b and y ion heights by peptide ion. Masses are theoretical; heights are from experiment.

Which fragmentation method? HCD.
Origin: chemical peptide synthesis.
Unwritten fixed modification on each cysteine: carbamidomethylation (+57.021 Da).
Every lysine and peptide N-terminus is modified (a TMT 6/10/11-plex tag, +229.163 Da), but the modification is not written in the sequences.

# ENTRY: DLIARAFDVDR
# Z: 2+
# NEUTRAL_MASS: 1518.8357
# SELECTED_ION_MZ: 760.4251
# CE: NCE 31
mz, Abundance, ion
175.119, 1.00, y_1
290.146, 0.04, y_2
345.197, 0.10, b_1
389.214, 0.79, y_3
458.281, 0.04, b_2
504.241, 0.03, y_4
566.322, 0.09, b_8(2+)
571.365, 0.04, b_3
588.330, 0.82, y_10(2+)
642.402, 0.02, b_4
673.369, 0.56, b_10(2+)
722.347, 0.04, y_6
798.503, 0.03, b_5
1131.636, 0.75, b_8
1175.653, 0.04, y_10
1345.731, 0.66, b_10
END

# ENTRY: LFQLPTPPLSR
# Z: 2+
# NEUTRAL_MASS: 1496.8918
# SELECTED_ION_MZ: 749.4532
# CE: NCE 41
mz, Abundance, ion
175.119, 0.32, y_1
262.151, 0.08, y_2
343.254, 0.76, b_1
375.235, 0.01, y_3
472.288, 0.07, y_4
490.323, 0.50, b_2
569.341, 0.38, y_5
618.381, 1.00, b_3
670.388, 0.04, y_6
731.465, 0.53, b_4
767.441, 0.56, y_7
828.518, 0.04, b_5
880.525, 0.17, y_8
929.566, 0.18, b_6
1008.584, 0.12, y_9
1155.652, 0.27, y_10
END

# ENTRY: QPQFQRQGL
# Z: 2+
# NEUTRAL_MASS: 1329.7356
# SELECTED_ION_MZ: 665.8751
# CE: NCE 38
mz, Abundance, ion
132.102, 0.03, y_1
189.123, 0.03, y_2
317.182, 0.03, y_3
358.229, 1.00, b_1
455.282, 0.03, b_2
473.283, 0.04, y_4
487.264, 0.05, y_8(2+)
507.788, 0.19, b_6(2+)
571.817, 0.03, b_7(2+)
583.340, 0.20, b_3
600.328, 0.03, b_8(2+)
601.342, 0.06, y_5
730.409, 0.12, b_4
748.410, 0.07, y_6
858.467, 0.09, b_5
876.469, 0.04, y_7
973.521, 0.86, y_8
END

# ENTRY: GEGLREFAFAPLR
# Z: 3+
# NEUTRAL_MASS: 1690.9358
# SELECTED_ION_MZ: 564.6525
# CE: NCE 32
mz, Abundance, ion
175.119, 1.00, y_1
371.724, 0.40, b_5(2+)
436.245, 0.20, b_6(2+)
545.298, 0.20, b_8(2+)
603.361, 0.40, y_5
618.832, 0.40, b_9(2+)
638.862, 0.40, y_11(2+)
654.351, 1.00, b_10(2+)
702.877, 0.20, b_11(2+)
759.419, 0.60, b_12(2+)
END

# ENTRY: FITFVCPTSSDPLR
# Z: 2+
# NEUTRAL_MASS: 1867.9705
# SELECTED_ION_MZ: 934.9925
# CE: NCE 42
mz, Abundance, ion
175.119, 0.40, y_1
288.203, 0.02, y_2
377.239, 0.42, b_1
385.256, 1.00, y_3
490.323, 0.17, b_2
591.370, 0.18, b_3
738.439, 0.12, b_4
837.507, 0.06, b_5
872.447, 0.03, y_8
997.538, 0.03, b_6
1032.478, 0.02, y_9
1131.546, 0.01, y_10
1379.662, 0.01, y_12
END

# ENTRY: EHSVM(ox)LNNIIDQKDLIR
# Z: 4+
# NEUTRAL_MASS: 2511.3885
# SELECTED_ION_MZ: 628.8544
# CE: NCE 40
mz, Abundance, ion
175.119, 0.89, y_1
248.639, 0.58, b_2(2+)
288.203, 0.09, y_2
292.156, 1.00, b_3(2+)
341.690, 0.48, b_4(2+)
359.213, 0.42, b_1
401.287, 0.59, y_3
415.207, 0.88, b_5(2+)
437.290, 0.05, y_5(2+)
471.749, 0.06, b_6(2+)
496.272, 0.75, b_2
501.319, 0.81, y_6(2+)
516.314, 0.11, y_4
528.771, 0.11, b_7(2+)
558.832, 0.30, y_7(2+)
583.304, 0.80, b_3
615.374, 0.66, y_8(2+)
671.916, 0.34, y_9(2+)
682.372, 0.41, b_4
728.938, 0.34, y_10(2+)
785.959, 0.34, y_11(2+)
842.501, 0.19, y_12(2+)
1001.630, 0.11, y_6
1116.657, 0.16, y_7
1229.741, 0.12, y_8
END